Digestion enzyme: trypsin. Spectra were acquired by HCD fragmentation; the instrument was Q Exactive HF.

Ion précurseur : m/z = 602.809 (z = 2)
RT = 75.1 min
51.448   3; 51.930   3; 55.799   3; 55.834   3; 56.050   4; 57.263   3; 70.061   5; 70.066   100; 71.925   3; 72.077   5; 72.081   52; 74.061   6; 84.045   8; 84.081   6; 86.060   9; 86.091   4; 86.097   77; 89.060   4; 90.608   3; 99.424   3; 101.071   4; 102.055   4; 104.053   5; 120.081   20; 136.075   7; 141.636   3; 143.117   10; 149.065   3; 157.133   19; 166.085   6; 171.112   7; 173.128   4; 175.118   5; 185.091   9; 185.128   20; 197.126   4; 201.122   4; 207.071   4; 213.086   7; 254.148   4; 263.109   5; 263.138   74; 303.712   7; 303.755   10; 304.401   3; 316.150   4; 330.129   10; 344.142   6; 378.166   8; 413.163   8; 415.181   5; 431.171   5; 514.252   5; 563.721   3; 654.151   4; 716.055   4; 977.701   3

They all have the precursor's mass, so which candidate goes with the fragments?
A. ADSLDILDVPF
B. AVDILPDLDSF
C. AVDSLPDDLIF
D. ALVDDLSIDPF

D; ALVDDLSIDPF.

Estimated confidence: 0.98
Annotation: 70.066 P immonium; 72.081 V immonium; 86.097 L/I immonium; 120.081 F immonium; 157.133 a2; 166.085 y1; 173.128 int LS-28; 185.091 int DP-28; 185.128 b2; 201.122 int LS; 213.086 int DP; 263.138 y2; 316.150 int DLS; 330.129 int VDD; 344.142 int DDL; 378.166 y3; 514.252 b5